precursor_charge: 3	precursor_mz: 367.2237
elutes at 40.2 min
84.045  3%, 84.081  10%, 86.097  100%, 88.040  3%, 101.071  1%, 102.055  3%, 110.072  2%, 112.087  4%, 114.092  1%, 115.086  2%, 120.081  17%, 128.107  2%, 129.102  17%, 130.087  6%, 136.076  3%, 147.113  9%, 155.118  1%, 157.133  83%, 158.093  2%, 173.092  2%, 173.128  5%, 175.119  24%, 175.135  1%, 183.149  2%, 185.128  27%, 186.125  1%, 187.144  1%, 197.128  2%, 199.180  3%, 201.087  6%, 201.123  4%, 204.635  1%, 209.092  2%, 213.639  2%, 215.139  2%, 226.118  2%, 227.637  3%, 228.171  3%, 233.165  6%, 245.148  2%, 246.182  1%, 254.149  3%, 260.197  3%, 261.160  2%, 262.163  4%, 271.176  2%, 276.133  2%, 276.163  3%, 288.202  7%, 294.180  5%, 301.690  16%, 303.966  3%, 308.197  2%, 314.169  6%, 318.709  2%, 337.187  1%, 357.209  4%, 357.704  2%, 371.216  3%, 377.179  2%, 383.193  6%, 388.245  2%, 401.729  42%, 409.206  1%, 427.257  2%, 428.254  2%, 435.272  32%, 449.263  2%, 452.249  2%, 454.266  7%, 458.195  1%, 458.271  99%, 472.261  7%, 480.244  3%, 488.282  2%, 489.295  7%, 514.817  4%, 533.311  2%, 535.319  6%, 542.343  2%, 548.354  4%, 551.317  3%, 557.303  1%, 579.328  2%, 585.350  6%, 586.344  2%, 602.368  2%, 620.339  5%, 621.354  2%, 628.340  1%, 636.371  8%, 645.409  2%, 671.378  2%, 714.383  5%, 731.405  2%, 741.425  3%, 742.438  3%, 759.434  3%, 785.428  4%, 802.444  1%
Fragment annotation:
84.045: immonium E-H2O
86.097: immonium L/I
102.055: immonium E
112.087: immonium R-NH3
157.133: a2
158.093: y1-NH3
173.092: internal AE-CO
175.119: y1
185.128: b2
187.144: internal LT-CO
197.128: internal LT-H2O
201.087: internal AE
215.139: internal LT
245.148: y4++
301.690: y5++
314.169: internal LAE
357.209: y6-H2O++
357.704: y6-NH3++
371.216: y3-NH3
388.245: y3
401.729: y7++
427.257: internal ILAE
449.263: y8-H2O++
454.266: b9-H2O++
458.271: y8++
472.261: y4-NH3
489.295: y4
514.817: y9++
585.350: y5-NH3
602.368: y5
714.383: y6-NH3
731.405: y6
785.428: y7-NH3
802.444: y7
Call: AILAELTGRR
P(correct): 99%
Modified residues: none
Formula: C47H86N16O14
Monoisotopic mass: 1098.6509 Da
Share of listed intensity explained: 66%
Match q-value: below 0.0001
Protein: Pyruvate dehydrogenase E1 component subunit alpha, somatic form, mitochondrial (Pdha1, P35486)
Position in protein: 133-142
Observed mass: 1098.649 Da
Stretches of unproven order: G8-R9
Likely interfering peptide: VKEPPIFIR, charge 3, m/z 366.89; its peaks: b2 228.171, y2 288.202, y3 435.272, y4 548.354, b5 551.317, y5 645.409

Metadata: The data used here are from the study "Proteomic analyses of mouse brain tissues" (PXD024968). Source species: Mus musculus. Enzyme: trypsin. Recorded with HCD fragmentation (instrument: Q Exactive HF).